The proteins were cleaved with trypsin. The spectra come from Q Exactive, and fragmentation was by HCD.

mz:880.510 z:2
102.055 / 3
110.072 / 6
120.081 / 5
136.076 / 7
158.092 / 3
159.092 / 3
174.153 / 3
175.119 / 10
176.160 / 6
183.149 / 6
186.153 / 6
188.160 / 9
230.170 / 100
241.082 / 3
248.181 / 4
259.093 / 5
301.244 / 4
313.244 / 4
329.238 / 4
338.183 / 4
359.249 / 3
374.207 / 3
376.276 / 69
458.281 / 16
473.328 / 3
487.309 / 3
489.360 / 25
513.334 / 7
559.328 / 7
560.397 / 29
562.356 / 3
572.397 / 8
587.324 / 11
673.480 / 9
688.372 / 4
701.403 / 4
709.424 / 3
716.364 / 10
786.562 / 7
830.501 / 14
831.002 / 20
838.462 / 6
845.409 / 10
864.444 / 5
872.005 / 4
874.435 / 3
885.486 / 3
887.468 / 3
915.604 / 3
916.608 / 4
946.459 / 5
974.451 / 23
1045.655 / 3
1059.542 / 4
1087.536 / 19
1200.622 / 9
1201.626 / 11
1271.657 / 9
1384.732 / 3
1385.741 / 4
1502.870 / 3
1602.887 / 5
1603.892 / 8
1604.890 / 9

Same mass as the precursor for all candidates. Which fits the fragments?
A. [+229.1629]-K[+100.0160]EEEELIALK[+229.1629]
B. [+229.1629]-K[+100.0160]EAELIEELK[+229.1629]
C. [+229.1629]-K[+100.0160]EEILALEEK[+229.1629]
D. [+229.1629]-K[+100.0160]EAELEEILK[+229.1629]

Best fit: A
Matches (b and y ions) = 15 for A, 7 for B, 5 for C and 7 for D.

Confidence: 90%
Peak assignments:
* 102.06 = imm(E)
* 230.17 = whole tag
* 241.08 = int(EE-H2O)
* 259.09 = int(EE)
* 359.25 = y1-NH3
* 376.28 = y1
* 458.28 = b1
* 489.36 = y2
* 559.33 = a2
* 560.40 = y3
* 587.32 = b2
* 673.48 = y4
* 688.37 = a3
* 716.36 = b3
* 786.56 = y5
* 845.41 = b4
* 915.60 = y6
* 946.46 = a5
* 974.45 = b5
* 1059.54 = a6
* 1087.54 = b6
* 1200.62 = b7
* 1201.63 = b7 isotope
* 1271.66 = b8
* 1384.73 = b9
* 1385.74 = b9 isotope